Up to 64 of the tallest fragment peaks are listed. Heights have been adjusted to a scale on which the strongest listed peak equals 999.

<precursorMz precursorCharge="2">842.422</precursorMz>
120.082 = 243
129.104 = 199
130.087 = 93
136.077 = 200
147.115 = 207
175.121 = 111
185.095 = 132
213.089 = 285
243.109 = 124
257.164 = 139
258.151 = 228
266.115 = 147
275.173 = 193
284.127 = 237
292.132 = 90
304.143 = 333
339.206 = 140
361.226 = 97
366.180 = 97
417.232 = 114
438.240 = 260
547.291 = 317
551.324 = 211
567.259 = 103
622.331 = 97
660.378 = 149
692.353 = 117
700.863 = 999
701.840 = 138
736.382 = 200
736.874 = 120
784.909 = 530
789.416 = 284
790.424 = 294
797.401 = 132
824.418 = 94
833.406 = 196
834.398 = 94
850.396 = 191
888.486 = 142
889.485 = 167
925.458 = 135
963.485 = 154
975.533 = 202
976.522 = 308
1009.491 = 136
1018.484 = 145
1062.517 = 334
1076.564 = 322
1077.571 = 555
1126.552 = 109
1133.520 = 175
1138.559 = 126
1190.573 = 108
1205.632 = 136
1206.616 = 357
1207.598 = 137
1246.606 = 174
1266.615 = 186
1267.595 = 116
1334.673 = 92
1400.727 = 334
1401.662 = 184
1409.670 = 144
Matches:
1) DPAPLQHQMDIYQK [secure, 99%]
Modified residues: none
Elemental formula: C74H114N20O23S
Calculated mass: 1682.8086 Da
Backbone bonds with an ion: 12 of 13
Protein's organism: Homo sapiens
Precursor neutral mass: 1682.829 Da
Peptide ends: one end was not made by the enzyme
Order not fixed by the main ion series: P4-L5
Interpreted peaks: 147.12: y1, 275.17: y2, 438.24: y3, 551.32: y4, 797.40: y6, 925.46: y7, 1062.52: y8, 1190.57: y9, 1400.73: y11, 700.86: y11 2+, 736.38: y12 2+, 784.91: y13 2+, 213.09: b2, 284.13: b3, 622.33: b6, 1018.48: b9, 1133.52: b10, 567.26: b10 2+, 1246.61: b11, 1409.67: b12, 129.10: y1-H2O, 130.09: y1-NH3, 257.16: y2-H2O, 258.15: y2-NH3, 692.35: y11-NH3 2+, 266.12: b3-H2O, 185.10: a2, 833.41: prec-H2O 2+, 292.13: int. YQ, 339.21: int. PLQ, 136.08: Y immonium

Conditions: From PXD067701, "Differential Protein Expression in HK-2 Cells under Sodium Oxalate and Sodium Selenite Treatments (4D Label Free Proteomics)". The sample was sourced from Homo sapiens. Sample details: strain: HK-2; material: cells. The protease here was trypsin. Instrument used: Q Exactive. Fragmentation used: HCD.